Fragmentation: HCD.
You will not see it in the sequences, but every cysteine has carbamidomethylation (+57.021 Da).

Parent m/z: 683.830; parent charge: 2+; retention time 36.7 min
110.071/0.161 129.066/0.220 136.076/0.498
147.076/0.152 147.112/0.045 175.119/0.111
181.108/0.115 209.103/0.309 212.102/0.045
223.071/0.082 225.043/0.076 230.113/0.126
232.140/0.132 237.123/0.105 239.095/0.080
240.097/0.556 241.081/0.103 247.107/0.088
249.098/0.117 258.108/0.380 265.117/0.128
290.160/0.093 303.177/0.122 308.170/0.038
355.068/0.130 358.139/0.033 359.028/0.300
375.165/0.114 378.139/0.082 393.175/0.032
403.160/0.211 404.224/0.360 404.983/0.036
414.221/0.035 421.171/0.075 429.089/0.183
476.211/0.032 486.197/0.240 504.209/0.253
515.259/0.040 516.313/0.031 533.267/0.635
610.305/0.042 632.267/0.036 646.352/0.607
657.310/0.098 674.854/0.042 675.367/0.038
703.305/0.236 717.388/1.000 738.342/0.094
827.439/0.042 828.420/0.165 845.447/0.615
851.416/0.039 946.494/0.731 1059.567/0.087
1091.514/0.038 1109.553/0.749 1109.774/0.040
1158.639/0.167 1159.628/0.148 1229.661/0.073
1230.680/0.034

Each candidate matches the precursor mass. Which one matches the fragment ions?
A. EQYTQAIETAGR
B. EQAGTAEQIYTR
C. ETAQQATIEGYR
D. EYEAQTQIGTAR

A; EQYTQAIETAGR.

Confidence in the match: 99%
Fragment ions:
y7 717.388
y10 1109.553
y9 946.494
y5 533.267
y8 845.447
y6 646.352
b2-H2O 240.097
immonium Y 136.076
b2 258.108
y4 404.224
b4-H2O 504.209
b6-H2O 703.305
int(AG) 129.066
b3-H2O 403.160
y8-NH3 828.420
y2 232.140
int(YT) 265.117
a2 230.113
y3 303.177
y1 175.119
int(YT-CO) 237.123
b2-NH3 241.081
int(YT-H2O) 247.107
b3 421.171
y11-H2O^2 610.305
y8-H2O 827.439
y5-H2O 515.259
b5-H2O 632.267
y8-H2O^2 414.221
a3 393.175